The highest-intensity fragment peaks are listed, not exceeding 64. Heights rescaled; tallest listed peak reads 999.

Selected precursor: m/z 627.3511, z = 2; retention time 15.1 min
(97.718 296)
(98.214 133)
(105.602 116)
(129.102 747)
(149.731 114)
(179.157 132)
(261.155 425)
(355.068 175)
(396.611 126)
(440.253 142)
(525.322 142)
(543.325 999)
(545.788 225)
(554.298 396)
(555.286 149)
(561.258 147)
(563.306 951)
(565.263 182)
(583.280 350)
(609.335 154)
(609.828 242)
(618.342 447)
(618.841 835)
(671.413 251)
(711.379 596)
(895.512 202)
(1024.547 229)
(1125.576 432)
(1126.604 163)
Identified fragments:
261.155: y(2)
543.325: y(5)
671.413: y(6)
895.512: y(8)
1024.547: y(9)
563.306: y(10)(2+)
583.280: b(5)
711.379: b(6)
554.298: b(10)(2+)
129.102: y(1)-18
565.263: b(5)-18
545.788: b(10)-17(2+)
555.286: a(5)
618.342: precursor-18(2+)
618.841: precursor-17(2+)
Best match: KTESHKPGKNK (confident)
Modifications: none; Precursor mass error: -0.9 ppm; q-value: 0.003; Species: Homo sapiens; Order taken from the database: S4-H5, P7-K9

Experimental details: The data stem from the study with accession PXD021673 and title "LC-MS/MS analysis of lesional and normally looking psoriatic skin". This sample is of Homo sapiens origin. Punch biopsies homogenised in liquid nitrogen, SDC lysis with TCEP/chloroacetamide, trypsin digestion, SDB-RPS StageTip cleanup; nano-LC on C18 column (55 min gradient), Q Exactive Plus DDA with HCD, label-free MaxQuant quantification. Sample conditions: material: healthy skin; clinical group: healthy volunteer. Enzymatic digestion was performed using trypsin. Fragmentation was done with HCD.